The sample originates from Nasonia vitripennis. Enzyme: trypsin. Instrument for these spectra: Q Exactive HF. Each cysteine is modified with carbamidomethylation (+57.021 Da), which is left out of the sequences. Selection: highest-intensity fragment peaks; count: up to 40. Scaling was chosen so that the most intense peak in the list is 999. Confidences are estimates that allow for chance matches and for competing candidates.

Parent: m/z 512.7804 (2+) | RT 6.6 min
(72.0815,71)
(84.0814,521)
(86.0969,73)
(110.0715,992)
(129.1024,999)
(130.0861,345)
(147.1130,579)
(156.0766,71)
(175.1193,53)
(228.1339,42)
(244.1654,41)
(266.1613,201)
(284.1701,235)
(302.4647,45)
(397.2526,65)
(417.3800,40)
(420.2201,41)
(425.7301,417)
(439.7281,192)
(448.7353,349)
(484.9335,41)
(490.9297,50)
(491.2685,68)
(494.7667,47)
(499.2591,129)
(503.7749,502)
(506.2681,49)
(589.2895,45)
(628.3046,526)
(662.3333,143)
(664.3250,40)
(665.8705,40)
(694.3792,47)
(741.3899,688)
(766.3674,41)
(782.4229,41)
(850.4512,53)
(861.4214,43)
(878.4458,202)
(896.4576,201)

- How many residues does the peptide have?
  8 residues.

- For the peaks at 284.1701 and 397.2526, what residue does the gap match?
  The gap equals 113.0825 and corresponds to leucine or isoleucine (L/I), which has a residue mass of 113.0841.

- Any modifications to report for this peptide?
  No modification to report.

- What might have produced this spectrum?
  VQRDEIHK
Estimated probability: 98%

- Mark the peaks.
    147.1130 y1
  284.1701 y2
  397.2526 y3
  228.1339 b2
  499.2591 b4
  628.3046 b5
  741.3899 b6
  878.4458 b7
  439.7281 b7^2
  129.1024 y1-18
  130.0861 y1-17
  266.1613 y2-18
  861.4214 b7-17
  850.4512 a7
  503.7749 parent-18^2
  72.0815 V immonium
  84.0814 K-17 immonium
  86.0969 L/I immonium
  110.0715 H immonium

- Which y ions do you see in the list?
  y1, y2 and y3.

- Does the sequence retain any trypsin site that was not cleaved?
  1 missed, following R3.